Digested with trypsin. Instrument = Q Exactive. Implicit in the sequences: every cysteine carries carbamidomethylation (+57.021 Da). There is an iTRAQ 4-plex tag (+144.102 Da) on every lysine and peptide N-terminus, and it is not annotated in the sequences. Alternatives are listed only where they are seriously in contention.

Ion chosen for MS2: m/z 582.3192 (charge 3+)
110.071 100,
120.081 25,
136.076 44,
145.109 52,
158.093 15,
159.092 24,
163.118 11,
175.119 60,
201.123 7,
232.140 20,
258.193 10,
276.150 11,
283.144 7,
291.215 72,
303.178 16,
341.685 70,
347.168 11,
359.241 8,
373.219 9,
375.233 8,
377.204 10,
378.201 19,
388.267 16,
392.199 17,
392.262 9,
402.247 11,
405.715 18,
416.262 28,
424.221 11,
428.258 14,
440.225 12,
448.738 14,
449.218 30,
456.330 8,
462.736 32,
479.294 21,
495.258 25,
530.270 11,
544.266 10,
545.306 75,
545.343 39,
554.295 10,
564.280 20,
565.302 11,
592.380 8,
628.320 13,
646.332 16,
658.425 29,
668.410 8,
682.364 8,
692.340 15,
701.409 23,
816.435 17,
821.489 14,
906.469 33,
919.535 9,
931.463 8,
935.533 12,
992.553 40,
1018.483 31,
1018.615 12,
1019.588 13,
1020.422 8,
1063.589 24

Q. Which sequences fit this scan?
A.
* SAIEHAGNYIGISLR (confidence 99%)

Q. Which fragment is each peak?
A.
ion	m/z
H immonium	110.07
b(4)	545.31
b(5)^2+	341.69
y(1)	175.12
whole tag	145.11
Y immonium	136.08
y(9)	992.55
y(5)	545.34
b(8)^2+	462.74
y(6)	658.43
b(3)	416.26
y(10)	1063.59
b(1)	232.14
b(7)^2+	405.72
b(2)	303.18
a(3)	388.27
y(1)-NH3	158.09
y(7)	821.49
y(8)	935.53
b(9)^2+	544.27
b(6)^2+	377.20
b(5)	682.36
y(3)	375.23
IS internal	201.12

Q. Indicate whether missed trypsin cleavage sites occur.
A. No.